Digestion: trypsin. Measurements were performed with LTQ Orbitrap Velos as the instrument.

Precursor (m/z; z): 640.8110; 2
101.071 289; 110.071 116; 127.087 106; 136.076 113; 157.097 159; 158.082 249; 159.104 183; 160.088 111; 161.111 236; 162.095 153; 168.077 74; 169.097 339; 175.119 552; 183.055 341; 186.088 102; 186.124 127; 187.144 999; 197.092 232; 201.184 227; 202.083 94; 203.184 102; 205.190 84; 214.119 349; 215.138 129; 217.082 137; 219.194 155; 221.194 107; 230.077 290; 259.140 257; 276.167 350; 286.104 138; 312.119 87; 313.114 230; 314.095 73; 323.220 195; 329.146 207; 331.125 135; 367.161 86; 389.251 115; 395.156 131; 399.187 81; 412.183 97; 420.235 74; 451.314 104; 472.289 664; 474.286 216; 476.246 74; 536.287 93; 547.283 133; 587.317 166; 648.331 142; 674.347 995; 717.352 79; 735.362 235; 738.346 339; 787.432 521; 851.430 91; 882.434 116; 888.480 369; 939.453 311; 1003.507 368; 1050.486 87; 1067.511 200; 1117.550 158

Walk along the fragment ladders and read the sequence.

Precursor: m/z 640.8110; charge: 2+; neutral mass: 1279.607 Da.

Starting from water plus a proton (19.018), the y series reads from the C-terminus:
y1 175.119: +156.101 = R
y2 276.167: +101.048 = T
y3 389.251: +113.084 = L/I
y4 536.287: +147.036 = M(+15.99)
y6 738.346: +202.059 = a gap that may be A + M, or D + S (this step gives no order)
y7 851.430: +113.084 = L/I
y9 1067.511: +216.081 = a gap that may be D + T, or E + S (this step gives no order)
Last y -> MH+ (whole peptide): 213.10 = a gap that may be G + R, or N + V (this step gives no order)

Here is the b series, read from the N-terminus and starting from a proton (1.007):
b2 214.119: +213.112 = a gap that may be G + R, or N + V (this step gives no order)
b3 329.146: +115.027 = D

Joining the ladders at b 329.146 and y 851.430: 101.05 = T

Putting the steps together: [gap 213.112]DTL[gap 202.059]M[Oxidation]LTR. This is not a full sequence. Leu and Ile weigh the same, so both are written L.

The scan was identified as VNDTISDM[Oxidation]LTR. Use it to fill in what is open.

213.112 Da is VN, whose residues add up to 213.111.
202.059 Da is SD, whose residues add up to 202.059.
Total: 1279.608 Da calculated, 1279.607 Da from the precursor.

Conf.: very high
Fragment matches:
  175.119 y(1)
  186.124 a(2)
  197.092 b(2)-NH3
  214.119 b(2)
  259.140 y(2)-NH3
  276.167 y(2)
  312.119 b(3)-NH3
  313.114 NDT-H2O internal
  329.146 b(3)
  331.125 NDT internal
  389.251 y(3)
  412.183 b(4)-H2O
  472.289 y(4)-CH4SO
  536.287 y(4)
  587.317 y(5)-CH4SO
  674.347 y(6)-CH4SO
  738.346 y(6)
  787.432 y(7)-CH4SO
  851.430 y(7)
  888.480 y(8)-CH4SO
  1003.507 y(9)-CH4SO
  1050.486 y(9)-NH3
  1067.511 y(9)
  1117.550 y(10)-CH4SO